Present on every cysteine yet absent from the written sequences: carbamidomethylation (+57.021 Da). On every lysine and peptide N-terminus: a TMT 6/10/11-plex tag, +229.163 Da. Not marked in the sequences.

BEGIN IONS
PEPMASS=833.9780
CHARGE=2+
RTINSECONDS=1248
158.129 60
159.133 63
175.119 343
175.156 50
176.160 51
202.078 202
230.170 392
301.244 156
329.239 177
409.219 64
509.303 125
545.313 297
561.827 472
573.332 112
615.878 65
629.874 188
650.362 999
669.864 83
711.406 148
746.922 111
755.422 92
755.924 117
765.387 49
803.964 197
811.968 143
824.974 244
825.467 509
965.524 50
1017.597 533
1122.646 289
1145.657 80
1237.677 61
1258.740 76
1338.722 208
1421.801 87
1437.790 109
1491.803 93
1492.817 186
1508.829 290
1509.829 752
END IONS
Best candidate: VTDKDGAIYAR (confident)
Mods: only the fixed ones | Calculated monoisotopic mass: 1665.9456 Da | Precursor mass error: -2.5 ppm | Intensity explained: 70% | Cleavages seen: 9 of 10 | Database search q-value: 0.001 | Precursor neutral mass: 1665.941 Da
Fragment matches:
175.12  y1 +R
409.22  y3 +YA
650.36  y6 +GAI
765.39  y7 +D
1122.65  y8 +K
561.83  y8²⁺
1237.68  y9 +D
1338.72  y10 +T
669.86  y10²⁺
329.24  b1 +V
545.31  b3 +TD
1017.60  b5 +KD
509.30  b5²⁺
1145.66  b7 +GA
573.33  b7²⁺
1258.74  b8 +I
629.87  b8²⁺
1421.80  b9 +Y
711.41  b9²⁺
746.92  b10²⁺ +A
301.24  a1
824.97  p-H2O²⁺
825.47  p-NH3²⁺
230.17  intact tag

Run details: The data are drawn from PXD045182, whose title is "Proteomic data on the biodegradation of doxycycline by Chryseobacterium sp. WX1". The analysed material came from Chryseobacterium sp. P567. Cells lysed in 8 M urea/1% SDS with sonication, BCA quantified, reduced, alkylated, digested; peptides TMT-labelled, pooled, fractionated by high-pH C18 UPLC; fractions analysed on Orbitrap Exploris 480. Recorded for this sample: strain: WX1; material: cells; time: 24 h; medium: doxycycline degradation medium. The proteins were cleaved with trypsin. Fragment spectra were generated by HCD and measured on Orbitrap Exploris 480.